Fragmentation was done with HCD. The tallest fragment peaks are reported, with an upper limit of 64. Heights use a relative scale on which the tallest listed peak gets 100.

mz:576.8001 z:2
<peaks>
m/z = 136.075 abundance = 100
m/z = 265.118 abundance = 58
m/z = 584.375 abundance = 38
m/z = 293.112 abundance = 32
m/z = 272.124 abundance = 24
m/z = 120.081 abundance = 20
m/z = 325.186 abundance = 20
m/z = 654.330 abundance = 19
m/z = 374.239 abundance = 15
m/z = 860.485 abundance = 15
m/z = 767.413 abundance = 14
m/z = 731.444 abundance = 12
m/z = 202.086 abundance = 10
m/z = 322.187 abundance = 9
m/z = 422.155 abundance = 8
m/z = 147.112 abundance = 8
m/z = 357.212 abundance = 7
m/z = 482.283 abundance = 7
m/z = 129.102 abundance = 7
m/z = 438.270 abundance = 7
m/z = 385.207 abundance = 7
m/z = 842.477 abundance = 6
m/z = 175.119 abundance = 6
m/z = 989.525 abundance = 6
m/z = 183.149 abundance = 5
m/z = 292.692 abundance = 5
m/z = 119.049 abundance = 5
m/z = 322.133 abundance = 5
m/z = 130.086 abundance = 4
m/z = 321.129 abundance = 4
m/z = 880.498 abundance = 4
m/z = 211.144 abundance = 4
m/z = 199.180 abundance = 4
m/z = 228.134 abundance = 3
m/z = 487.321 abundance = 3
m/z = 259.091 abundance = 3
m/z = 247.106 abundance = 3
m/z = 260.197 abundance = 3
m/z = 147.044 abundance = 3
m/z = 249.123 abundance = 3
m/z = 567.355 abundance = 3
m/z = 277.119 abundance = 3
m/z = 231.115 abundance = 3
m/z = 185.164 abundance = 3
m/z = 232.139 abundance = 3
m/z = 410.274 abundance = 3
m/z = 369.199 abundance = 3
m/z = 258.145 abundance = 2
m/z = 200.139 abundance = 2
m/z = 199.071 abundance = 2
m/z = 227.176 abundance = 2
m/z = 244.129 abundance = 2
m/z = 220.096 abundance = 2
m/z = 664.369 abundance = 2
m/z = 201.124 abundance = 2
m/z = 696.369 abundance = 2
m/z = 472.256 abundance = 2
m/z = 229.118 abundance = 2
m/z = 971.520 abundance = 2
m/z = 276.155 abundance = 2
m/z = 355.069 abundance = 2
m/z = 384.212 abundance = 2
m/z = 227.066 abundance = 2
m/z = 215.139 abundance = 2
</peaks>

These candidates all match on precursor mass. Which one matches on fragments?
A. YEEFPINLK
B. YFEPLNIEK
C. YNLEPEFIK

YEEFPINLK, labeled A.

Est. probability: 0.99
Ions assigned:
| m/z | ion |
|---|---|
| 136.08 | immonium Y |
| 265.12 | a2 |
| 584.38 | y5 |
| 293.11 | b2 |
| 120.08 | immonium F |
| 325.19 | int. PIN |
| 374.24 | y3 |
| 860.49 | y7 |
| 731.44 | y6 |
| 422.16 | b3 |
| 147.11 | y1 |
| 357.21 | y3-NH3 |
| 129.10 | y1-H2O |
| 438.27 | int. PINL |
| 842.48 | y7-H2O |
| 989.53 | y8 |
| 183.15 | int. PI-CO |
| 292.69 | y5^2 |
| 130.09 | y1-NH3 |
| 211.14 | int. PI |
| 228.13 | int. IN |
| 487.32 | y4 |
| 259.09 | int. EE |
| 260.20 | y2 |
| 249.12 | int. EF-CO |
| 277.12 | int. EF |
| 200.14 | int. IN-CO |
| 472.26 | int. FPIN |
| 971.52 | y8-H2O |